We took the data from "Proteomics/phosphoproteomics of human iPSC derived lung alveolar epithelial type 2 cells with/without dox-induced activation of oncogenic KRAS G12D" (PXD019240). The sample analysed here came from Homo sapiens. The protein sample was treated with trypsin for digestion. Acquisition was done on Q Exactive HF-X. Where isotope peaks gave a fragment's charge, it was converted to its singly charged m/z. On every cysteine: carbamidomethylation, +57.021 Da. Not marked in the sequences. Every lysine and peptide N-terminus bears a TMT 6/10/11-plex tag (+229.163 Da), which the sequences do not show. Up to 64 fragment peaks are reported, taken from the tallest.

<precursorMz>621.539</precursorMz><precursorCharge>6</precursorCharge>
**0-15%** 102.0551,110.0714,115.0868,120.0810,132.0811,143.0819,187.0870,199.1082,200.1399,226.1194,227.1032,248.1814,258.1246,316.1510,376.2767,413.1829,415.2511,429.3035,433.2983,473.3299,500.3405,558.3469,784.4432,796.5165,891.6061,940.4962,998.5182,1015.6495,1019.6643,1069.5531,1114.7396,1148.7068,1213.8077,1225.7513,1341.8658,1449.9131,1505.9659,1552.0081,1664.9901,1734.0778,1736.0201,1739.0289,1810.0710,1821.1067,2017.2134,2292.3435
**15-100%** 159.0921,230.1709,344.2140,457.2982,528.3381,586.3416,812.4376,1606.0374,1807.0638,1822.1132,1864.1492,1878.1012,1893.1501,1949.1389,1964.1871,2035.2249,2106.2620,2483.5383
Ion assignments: {"120.0810": "immonium F", "230.1709": "intact tag", "376.2767": "y1", "415.2511": "b2", "473.3299": "y2", "500.3405": "a3", "528.3381": "b3", "1114.7396": "y6", "1213.8077": "y7", "1341.8658": "y8", "1552.0081": "y10"}
Likeliest peptide: ANLPQSFQVDTSKAGVAPLQVKVQGPK, probability 0.90
Mods: only the fixed ones | Calculated mass: 3723.1859 Da | Explained intensity: 12% | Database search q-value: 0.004 | Organism: Homo sapiens | Measured neutral mass: 3723.190 Da | Residues whose order the peaks leave open: A1-N2, P4-A17, P18-L19, K22-G25